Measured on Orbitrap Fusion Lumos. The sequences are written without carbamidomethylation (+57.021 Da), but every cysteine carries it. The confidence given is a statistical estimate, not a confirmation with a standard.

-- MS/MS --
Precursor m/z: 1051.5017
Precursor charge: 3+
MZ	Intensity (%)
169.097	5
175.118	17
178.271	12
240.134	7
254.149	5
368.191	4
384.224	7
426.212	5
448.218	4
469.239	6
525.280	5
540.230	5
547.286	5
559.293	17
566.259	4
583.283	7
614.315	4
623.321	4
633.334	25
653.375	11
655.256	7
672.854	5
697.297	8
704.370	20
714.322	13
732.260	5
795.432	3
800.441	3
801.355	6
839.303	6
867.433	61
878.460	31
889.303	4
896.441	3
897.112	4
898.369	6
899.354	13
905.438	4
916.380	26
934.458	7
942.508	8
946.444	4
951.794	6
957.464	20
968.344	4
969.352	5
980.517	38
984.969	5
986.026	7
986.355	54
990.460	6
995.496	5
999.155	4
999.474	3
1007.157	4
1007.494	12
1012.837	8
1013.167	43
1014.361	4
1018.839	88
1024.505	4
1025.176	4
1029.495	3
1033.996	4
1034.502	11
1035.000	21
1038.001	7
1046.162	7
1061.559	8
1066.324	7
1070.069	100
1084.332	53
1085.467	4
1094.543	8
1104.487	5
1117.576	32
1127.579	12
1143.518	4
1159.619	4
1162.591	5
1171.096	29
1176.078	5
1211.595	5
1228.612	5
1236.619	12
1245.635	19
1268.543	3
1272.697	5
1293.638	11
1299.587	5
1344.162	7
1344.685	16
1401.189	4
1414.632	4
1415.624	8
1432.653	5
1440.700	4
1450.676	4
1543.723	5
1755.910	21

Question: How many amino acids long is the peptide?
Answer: The peptide has 28 residues.

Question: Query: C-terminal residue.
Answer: R, arginine.

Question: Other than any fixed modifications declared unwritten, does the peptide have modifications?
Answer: Yes, phosphorylation on S3.

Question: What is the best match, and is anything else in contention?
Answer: ALS(ph)NTNMSDPASKPNSLVQHLYAPVFDR (high, 90%) / ALSNT(ph)NMSDPASKPNSLVQHLYAPVFDR (very low, 5%)
The peaks do not settle the modification site.

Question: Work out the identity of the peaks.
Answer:
| m/z | ion |
|---|---|
| 169.097 | int(PA) |
| 175.118 | y1 |
| 254.149 | b3-H3PO4 |
| 368.191 | b4-H3PO4 |
| 384.224 | int(PASK) |
| 469.239 | b5-H3PO4 |
| 559.293 | y9++ |
| 583.283 | b6-H3PO4 |
| 614.315 | y10-H2O++ |
| 623.321 | y10++ |
| 633.334 | y5 |
| 672.854 | y11++ |
| 704.370 | y6 |
| 714.322 | b7-H3PO4 |
| 801.355 | b8-H3PO4 |
| 867.433 | y7 |
| 878.460 | y15++ |
| 905.438 | b18-H3PO4++ |
| 916.380 | b9-H3PO4 |
| 934.458 | y25+++ |
| 942.508 | y16++ |
| 980.517 | y8 |
| 986.026 | y17++ |
| 986.355 | a9 |
| 1014.361 | b9 |
| 1018.839 | precursor-H3PO4+++ |
| 1038.001 | b20-H3PO4++ |
| 1061.559 | y19-NH3++ |
| 1070.069 | y19++ |
| 1094.543 | b21-H3PO4++ |
| 1117.576 | y9 |
| 1127.579 | y20++ |
| 1162.591 | y21-NH3++ |
| 1171.096 | y21++ |
| 1176.078 | b22-H3PO4++ |
| 1211.595 | b23-H3PO4++ |
| 1228.612 | y10-NH3 |
| 1236.619 | y22++ |
| 1245.635 | y10 |
| 1293.638 | y23++ |
| 1299.587 | b13-H3PO4 |
| 1344.162 | y24++ |
| 1344.685 | y24++ isotope |
| 1401.189 | y25++ |
| 1440.700 | b27-H3PO4++ |
| 1755.910 | y15 |